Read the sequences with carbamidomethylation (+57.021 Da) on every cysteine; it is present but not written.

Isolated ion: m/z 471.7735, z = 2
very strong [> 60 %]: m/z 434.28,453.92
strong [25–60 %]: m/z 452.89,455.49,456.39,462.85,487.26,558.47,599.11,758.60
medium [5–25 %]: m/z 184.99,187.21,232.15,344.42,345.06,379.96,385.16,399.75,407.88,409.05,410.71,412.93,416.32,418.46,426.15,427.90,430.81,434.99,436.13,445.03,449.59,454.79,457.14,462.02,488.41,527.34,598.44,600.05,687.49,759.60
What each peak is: 232.15 = y2 +RG; 416.32 = y4 +AL; 487.26 = y5 +A; 558.47 = y6 +A; 687.49 = y7 +E; 344.42 = y7^2+; 758.60 = y8 +A; 379.96 = y8^2+; 184.99 = b2 +LA; 385.16 = b4 +AE; 456.39 = b5 +A; 527.34 = b6 +A; 598.44 = b7 +A; 434.28 = b9^2+ +LR; 462.85 = p-18^2+; 488.41 = y5 M+1; 759.60 = y8 M+1
Best hit: LAAEAAALRG (99%)
Mods: none; Molecular formula: C40H71N13O13; Calculated mass: 941.5294 Da; Share of listed intensity explained: 49%; Bonds covered: 8 of 9; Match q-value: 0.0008

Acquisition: Protease for the digest: trypsin. Instrument of acquisition: LTQ Orbitrap Elite. Fragment m/z values are accurate only to about 0.5.